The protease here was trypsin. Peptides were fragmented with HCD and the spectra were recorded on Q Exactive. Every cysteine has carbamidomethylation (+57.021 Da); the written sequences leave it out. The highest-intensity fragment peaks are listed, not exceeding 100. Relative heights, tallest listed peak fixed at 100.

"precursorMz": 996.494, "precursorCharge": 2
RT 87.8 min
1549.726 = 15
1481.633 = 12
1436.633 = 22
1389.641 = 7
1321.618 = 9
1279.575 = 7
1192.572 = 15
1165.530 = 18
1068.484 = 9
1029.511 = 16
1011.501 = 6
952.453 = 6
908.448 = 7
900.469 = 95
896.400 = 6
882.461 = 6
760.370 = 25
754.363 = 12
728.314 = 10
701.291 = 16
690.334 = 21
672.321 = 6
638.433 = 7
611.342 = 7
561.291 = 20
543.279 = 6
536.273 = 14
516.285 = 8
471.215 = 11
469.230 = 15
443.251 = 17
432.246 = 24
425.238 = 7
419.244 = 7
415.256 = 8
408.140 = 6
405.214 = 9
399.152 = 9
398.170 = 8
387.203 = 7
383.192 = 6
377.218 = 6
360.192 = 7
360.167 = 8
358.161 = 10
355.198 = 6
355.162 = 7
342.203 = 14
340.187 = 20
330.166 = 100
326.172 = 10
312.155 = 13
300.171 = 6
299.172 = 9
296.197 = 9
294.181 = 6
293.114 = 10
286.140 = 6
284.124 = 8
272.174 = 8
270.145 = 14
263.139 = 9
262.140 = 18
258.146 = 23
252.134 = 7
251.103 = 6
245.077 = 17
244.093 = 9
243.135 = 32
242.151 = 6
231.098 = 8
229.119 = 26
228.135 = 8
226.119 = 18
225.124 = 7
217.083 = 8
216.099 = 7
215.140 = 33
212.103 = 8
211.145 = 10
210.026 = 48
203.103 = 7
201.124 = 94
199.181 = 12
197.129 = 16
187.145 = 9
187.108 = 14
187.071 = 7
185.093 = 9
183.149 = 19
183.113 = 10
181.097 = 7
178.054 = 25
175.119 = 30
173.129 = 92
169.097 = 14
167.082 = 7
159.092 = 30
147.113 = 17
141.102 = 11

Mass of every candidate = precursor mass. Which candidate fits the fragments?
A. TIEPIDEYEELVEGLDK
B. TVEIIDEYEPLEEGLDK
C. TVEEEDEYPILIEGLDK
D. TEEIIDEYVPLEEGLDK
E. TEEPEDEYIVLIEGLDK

The answer is B.

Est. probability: 0.99
What each peak is: 330.166 is b3, 900.469 is y8, 201.124 is b2, 173.129 is a2, 215.140 is int EI-CO, 243.135 is int EI, 229.119 is int VE, 432.246 is y4, 1436.633 is y12, 690.334 is y6, 340.187 is int EPL, 561.291 is y5, 183.149 is int PL-CO, 262.140 is y2, 443.251 is b4, 245.077 is int DE, 147.113 is y1, 1029.511 is y9, 1549.726 is y13, 469.230 is int EPLE, 1192.572 is y10, 342.203 is int VEI, 312.155 is b3-H2O, 293.114 is int EY, 211.145 is int PL, 358.161 is int IDE, 183.113 is b2-H2O, 1321.618 is y11, 217.083 is int DE-CO, 415.256 is a4, 187.071 is int EG, 225.124 is int EI-H2O, 425.238 is b4-H2O, 882.461 is y8-H2O, 1011.501 is y9-H2O, 672.321 is y6-H2O, 408.140 is int DEY, 286.140 is int GLD, 543.279 is y5-H2O